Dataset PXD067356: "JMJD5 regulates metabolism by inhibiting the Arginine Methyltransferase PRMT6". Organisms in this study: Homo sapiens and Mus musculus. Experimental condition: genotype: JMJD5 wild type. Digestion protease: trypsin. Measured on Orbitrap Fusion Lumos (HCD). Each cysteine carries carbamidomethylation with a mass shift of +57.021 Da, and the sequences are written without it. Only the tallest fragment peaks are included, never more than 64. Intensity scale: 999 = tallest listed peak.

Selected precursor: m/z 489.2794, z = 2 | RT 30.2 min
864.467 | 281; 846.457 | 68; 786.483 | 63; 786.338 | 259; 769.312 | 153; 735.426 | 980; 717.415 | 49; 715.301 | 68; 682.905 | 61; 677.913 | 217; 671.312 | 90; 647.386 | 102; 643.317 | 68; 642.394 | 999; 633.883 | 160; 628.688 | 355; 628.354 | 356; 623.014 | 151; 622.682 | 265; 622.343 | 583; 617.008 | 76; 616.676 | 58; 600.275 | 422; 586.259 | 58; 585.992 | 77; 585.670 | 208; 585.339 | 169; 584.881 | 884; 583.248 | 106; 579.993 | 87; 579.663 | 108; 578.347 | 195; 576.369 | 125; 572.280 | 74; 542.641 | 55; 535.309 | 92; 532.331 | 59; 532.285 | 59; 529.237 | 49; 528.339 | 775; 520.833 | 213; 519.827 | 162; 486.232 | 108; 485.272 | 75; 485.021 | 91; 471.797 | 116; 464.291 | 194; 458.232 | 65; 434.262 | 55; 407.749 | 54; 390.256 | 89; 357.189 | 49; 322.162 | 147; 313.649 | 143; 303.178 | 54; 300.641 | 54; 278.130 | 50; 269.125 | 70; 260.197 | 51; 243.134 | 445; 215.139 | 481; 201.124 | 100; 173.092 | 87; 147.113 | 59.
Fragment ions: 147.11 (y1 +K), 260.20 (y2 +L), 434.26 (y4 +SS), 535.31 (y5 +T), 622.34 (y6 +S), 735.43 (y7 +I), 864.47 (y8 +E), 243.13 (b2 +LE), 717.42 (y7-H2O), 846.46 (y8-H2O), 215.14 (a2)
Shortlist:
* LEISTSSLK: 99%
Modified residues: none; Theoretical neutral mass: 976.5441 Da; Precursor error: +0.2 ppm; Cleavages seen: 7 of 8; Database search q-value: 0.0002; Organism: Homo sapiens; Residues the ladder does not order: none